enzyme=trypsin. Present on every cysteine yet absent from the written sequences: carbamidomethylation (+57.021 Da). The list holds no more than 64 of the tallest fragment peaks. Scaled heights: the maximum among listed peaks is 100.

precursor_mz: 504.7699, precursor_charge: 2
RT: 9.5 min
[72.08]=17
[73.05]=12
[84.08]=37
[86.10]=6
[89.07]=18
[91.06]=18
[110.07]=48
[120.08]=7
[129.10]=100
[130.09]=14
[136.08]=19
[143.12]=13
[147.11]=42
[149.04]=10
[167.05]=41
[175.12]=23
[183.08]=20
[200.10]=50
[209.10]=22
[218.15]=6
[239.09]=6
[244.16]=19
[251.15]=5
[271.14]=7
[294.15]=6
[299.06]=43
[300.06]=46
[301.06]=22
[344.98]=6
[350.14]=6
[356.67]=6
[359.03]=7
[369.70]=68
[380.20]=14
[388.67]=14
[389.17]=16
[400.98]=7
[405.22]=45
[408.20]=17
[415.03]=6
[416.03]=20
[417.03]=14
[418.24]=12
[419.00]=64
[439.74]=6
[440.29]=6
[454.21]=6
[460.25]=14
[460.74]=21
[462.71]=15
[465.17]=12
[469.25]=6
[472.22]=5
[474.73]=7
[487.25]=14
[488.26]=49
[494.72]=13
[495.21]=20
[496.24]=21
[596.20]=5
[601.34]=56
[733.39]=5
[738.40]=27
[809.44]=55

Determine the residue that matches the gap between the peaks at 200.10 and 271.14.
The step is 71.04; alanine (A) has residue mass 71.04 and matches it.

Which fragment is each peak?
175.12 y1 | 488.26 y5 | 601.34 y6 | 738.40 y7 | 369.70 y7 2+ | 809.44 y8 | 405.22 y8 2+ | 469.25 y9 2+ | 200.10 b2 | 271.14 b3 | 408.20 b4 | 460.74 y9-NH3 2+ | 183.08 b2-NH3 | 380.20 a4 | 86.10 imm(L/I) | 110.07 imm(H)

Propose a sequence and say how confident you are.
AQAHINAGAR (very high)

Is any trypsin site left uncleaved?
There are none.

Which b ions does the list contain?
b2, b3 and b4.

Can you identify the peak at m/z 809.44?
It is y8 at m/z 809.44: the last 8 residues (AHINAGAR), charge 1+.